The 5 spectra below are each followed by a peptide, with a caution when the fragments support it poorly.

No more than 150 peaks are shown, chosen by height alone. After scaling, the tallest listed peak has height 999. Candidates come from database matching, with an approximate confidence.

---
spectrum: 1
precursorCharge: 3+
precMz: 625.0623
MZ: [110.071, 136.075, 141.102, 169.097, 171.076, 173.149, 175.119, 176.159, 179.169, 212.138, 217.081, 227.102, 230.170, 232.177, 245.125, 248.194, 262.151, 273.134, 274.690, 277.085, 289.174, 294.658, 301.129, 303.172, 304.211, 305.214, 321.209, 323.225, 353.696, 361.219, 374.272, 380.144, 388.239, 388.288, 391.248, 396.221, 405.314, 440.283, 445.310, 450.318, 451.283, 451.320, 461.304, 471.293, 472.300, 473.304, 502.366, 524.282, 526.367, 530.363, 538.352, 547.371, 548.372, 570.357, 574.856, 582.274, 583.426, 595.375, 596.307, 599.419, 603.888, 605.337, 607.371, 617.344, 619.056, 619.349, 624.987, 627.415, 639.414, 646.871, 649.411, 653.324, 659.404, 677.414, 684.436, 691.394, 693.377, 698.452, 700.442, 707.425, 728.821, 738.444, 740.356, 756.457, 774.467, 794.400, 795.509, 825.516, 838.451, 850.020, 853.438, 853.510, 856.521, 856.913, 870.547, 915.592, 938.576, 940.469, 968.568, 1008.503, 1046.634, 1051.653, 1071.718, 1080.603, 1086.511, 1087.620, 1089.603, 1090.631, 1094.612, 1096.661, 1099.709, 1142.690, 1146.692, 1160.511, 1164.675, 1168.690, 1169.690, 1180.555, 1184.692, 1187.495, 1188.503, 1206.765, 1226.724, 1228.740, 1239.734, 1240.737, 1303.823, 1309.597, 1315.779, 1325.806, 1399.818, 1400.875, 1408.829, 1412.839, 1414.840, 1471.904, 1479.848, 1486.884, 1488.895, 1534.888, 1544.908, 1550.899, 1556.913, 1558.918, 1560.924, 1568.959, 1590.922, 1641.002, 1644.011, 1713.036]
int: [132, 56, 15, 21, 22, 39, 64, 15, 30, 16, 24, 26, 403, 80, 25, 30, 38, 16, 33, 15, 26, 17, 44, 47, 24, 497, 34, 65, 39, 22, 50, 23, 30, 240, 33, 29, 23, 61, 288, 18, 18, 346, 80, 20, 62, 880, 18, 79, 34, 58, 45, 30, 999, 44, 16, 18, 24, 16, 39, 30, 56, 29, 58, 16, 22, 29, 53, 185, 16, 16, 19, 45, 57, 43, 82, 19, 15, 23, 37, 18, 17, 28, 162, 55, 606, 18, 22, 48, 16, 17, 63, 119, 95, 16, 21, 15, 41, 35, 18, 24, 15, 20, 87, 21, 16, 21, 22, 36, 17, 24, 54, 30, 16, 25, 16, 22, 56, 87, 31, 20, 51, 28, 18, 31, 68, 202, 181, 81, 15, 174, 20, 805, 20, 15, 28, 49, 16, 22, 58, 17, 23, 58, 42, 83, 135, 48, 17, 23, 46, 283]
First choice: [TMTpro]-PAPPK[TMTpro]PEPK[TMTpro], high, 90%
Marked peaks: 451.32 (y1), 548.37 (y2), 274.69 (y2++), 677.41 (y3), 774.47 (y4), 1206.77 (y5), 603.89 (y5++), 1303.82 (y6), 1400.88 (y7), 1471.90 (y8), 473.30 (b2), 570.36 (b3), 1099.71 (b5), 1325.81 (b7), 530.36 (y2-H2O), 659.40 (y3-H2O), 756.46 (y4-H2O), 595.38 (y5-NH3++), 374.27 (a1), 445.31 (a2), 1071.72 (a5), 619.06 (prec-H2O+++), 141.10 (internal AP-CO), 169.10 (internal AP), 227.10 (internal PE), 627.42 (internal PPK[TMTpro]), 698.45 (internal APPK[TMTpro]), 853.51 (internal PPK[TMTpro]PE), 305.21 (whole tag)

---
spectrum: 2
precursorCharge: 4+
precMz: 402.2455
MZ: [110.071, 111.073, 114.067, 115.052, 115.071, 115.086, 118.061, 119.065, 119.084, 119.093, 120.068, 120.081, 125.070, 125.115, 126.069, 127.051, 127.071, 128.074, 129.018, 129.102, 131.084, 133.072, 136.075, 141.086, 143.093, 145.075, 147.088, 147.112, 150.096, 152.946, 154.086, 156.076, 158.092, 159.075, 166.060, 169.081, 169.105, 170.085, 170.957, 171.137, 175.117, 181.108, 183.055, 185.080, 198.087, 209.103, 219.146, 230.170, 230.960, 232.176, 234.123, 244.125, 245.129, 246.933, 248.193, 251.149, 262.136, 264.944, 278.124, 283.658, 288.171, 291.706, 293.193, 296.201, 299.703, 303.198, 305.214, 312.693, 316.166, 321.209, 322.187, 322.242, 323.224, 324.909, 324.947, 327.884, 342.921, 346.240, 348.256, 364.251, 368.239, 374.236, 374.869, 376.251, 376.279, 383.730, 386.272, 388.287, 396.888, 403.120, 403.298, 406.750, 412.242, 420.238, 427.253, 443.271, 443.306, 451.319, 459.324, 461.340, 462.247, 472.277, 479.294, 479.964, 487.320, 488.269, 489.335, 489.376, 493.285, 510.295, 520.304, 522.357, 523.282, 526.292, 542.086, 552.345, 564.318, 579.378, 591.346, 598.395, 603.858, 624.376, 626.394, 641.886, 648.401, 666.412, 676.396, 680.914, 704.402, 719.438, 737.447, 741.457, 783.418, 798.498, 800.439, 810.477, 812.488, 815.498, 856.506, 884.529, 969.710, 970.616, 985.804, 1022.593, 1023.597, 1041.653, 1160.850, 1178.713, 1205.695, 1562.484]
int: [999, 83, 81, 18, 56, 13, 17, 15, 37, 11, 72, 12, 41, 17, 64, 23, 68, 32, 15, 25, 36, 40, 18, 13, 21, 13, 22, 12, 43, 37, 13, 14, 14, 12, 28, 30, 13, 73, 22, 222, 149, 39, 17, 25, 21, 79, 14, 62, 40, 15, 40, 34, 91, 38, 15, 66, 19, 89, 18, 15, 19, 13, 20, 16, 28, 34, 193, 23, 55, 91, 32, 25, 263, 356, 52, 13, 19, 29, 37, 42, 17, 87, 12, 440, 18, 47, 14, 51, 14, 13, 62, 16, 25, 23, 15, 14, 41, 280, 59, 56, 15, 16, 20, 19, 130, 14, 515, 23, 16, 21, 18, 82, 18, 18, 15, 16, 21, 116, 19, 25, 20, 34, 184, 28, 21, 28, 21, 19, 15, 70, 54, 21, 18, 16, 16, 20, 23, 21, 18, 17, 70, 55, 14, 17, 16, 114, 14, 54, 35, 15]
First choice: no confident match

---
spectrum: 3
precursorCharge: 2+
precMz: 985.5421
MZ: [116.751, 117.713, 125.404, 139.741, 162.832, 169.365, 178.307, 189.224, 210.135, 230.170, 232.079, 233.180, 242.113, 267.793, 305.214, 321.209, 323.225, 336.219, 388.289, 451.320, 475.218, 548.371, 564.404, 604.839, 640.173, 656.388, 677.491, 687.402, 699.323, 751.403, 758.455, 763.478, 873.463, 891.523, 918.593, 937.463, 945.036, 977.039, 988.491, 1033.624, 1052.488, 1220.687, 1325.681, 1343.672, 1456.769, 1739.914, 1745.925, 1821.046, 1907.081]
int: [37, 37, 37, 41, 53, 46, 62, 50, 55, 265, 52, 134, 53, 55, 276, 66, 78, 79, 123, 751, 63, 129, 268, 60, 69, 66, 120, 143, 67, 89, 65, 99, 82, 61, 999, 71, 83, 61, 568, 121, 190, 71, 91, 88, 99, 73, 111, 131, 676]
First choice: [Acetyl]-M[Oxidation]EK[TMTpro]GEDPGSLIK[TMTpro], high, 90%
Marked peaks: 451.32 (y1), 564.40 (y2), 677.49 (y3), 918.59 (y6), 1033.62 (y7), 751.40 (b3), 937.46 (b5), 1052.49 (b6), 687.40 (b3-CH4SO), 873.46 (b5-CH4SO), 988.49 (b6-CH4SO), 242.11 (internal PGS), 305.21 (whole tag)

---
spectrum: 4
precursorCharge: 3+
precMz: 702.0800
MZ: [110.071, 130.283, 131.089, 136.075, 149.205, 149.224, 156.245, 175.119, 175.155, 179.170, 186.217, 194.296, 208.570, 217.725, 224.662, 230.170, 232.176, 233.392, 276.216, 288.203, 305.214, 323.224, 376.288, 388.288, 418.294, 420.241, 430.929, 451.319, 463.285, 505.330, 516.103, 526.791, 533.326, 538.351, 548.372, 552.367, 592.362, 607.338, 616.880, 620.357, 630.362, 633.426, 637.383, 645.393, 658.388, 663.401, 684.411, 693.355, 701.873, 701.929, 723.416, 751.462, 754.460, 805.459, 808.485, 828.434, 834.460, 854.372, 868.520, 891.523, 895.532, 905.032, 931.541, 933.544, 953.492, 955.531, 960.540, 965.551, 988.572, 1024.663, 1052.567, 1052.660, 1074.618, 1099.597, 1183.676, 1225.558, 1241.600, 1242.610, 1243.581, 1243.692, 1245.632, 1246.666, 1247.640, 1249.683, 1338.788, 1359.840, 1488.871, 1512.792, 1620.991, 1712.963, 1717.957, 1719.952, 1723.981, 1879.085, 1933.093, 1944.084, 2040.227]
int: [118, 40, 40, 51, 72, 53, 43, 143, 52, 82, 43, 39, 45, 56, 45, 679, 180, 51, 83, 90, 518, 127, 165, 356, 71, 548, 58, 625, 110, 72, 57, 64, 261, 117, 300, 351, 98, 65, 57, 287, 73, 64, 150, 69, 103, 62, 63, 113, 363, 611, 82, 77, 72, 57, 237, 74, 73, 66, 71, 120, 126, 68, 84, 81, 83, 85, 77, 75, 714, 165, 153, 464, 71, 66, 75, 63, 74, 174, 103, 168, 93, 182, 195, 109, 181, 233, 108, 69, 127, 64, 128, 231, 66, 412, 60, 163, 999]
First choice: [TMTpro]-DLSK[TMTpro]PM[Oxidation]GAQTK[TMTpro], very high, 99%
Marked peaks: 451.32 (y1), 552.37 (y2), 751.46 (y4), 808.49 (y5), 1052.57 (y7), 526.79 (y7++), 420.24 (b1), 533.33 (b2), 620.36 (b3), 1052.66 (b4), 663.40 (y3-NH3), 891.52 (y6-CH4SO), 988.57 (y7-CH4SO), 1620.99 (y10-CH4SO), 1488.87 (b9-CH4SO), 505.33 (a2), 592.36 (a3), 1024.66 (a4), 633.43 (internal LSK[TMTpro]), 305.21 (whole tag)

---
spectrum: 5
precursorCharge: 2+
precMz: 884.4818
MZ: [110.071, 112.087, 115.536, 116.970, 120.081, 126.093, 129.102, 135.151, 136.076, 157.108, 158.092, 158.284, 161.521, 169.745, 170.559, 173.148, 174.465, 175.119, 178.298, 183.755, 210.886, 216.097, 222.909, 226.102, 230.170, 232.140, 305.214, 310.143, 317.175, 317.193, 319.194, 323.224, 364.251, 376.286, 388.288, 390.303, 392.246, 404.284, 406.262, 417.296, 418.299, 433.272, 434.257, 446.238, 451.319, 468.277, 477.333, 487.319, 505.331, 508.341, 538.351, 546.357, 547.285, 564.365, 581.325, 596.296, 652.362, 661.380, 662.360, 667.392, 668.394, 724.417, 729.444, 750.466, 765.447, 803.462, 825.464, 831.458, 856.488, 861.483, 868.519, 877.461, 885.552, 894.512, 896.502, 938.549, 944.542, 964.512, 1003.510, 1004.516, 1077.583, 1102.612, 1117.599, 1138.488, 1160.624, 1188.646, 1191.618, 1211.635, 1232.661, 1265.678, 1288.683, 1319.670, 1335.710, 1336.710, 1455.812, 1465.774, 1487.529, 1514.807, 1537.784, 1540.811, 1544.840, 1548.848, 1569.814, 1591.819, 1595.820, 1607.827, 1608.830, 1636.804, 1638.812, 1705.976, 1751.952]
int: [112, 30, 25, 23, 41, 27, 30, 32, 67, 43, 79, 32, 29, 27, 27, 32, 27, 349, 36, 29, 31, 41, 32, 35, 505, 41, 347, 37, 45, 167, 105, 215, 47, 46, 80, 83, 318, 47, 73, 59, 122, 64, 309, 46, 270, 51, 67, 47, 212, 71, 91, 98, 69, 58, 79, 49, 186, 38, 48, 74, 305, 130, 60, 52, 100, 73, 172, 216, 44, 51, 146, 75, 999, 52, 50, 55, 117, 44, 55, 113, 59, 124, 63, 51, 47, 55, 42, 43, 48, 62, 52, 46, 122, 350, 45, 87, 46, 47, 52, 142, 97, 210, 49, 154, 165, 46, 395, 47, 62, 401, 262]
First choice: [TMTpro]-EFAIQSQITEAAR, high, 90%
Marked peaks: 175.12 (y1), 317.19 (y3), 446.24 (y4), 547.29 (y5), 1003.51 (y9), 434.26 (b1), 581.33 (b2), 652.36 (b3), 765.45 (b4), 157.11 (y1-H2O), 158.09 (y1-NH3), 406.26 (a1), 112.09 (imm R-NH3), 120.08 (imm F), 305.21 (whole tag), 135.15 (reporter ion)

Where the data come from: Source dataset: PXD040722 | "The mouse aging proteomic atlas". Sample: Mus musculus. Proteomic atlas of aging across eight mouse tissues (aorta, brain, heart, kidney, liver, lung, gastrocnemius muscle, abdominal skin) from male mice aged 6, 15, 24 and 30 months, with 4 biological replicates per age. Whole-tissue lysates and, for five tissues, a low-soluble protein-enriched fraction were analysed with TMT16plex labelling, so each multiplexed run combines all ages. The sample was digested using trypsin. Spectrometer: Orbitrap Fusion Lumos.